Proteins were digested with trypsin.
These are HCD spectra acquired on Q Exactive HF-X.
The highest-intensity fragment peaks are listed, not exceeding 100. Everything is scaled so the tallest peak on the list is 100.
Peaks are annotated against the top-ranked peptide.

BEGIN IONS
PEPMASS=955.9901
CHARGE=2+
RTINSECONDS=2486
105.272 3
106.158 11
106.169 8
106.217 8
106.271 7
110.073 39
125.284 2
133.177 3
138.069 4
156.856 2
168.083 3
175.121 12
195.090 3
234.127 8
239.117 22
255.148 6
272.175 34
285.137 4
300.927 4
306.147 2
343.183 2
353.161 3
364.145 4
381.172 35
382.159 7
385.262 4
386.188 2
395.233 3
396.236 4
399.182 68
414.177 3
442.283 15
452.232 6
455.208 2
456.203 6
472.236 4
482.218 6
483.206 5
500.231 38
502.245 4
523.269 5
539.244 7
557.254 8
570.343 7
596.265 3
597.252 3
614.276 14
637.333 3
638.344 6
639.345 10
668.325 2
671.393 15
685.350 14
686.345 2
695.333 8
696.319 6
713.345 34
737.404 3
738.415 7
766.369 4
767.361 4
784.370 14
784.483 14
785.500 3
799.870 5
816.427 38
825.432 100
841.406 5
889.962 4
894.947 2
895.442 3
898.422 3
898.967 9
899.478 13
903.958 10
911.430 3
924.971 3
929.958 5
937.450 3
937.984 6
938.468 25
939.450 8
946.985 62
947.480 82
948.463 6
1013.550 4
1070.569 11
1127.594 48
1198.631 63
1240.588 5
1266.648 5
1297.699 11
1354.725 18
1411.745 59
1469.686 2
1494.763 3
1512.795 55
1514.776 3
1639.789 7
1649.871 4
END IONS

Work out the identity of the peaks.
110.073 H immonium, 175.121 y1, 234.127 a2, 239.117 int(HT), 255.148 y2-NH3, 272.175 y2, 285.137 int(FH), 353.161 int(HTGG), 381.172 b3-H2O, 382.159 b3-NH3, 385.262 y3, 386.188 int(FHT), 399.182 b3, 442.283 y4, 472.236 a4, 482.218 b4-H2O, 483.206 b4-NH3, 500.231 b4, 539.244 b5-H2O, 557.254 b5, 570.343 y5, 596.265 b6-H2O, 597.252 b6-NH3, 614.276 b6, 671.393 y6, 685.350 a7, 695.333 b7-H2O, 696.319 b7-NH3, 713.345 b7, 766.369 b8-H2O, 767.361 b8-NH3, 784.483 y7, 816.427 y17-H2O²⁺, 825.432 y17²⁺, 841.406 b9, 889.962 y18-H2O²⁺, 898.422 b10, 898.967 y18²⁺, 946.985 parent-H2O²⁺, 947.480 parent-NH3²⁺, 1013.550 y9, 1070.569 y10, 1127.594 y11, 1198.631 y12, 1240.588 b13, 1297.699 y13, 1354.725 y14, 1411.745 y15, 1469.686 b15, 1512.795 y16, 1639.789 b17

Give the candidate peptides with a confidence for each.
NFHTGGVAGGNDITQGLPR (very strong)

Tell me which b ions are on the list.
b3, b4, b5, b6, b7, b9, b10, b13, b15 and b17.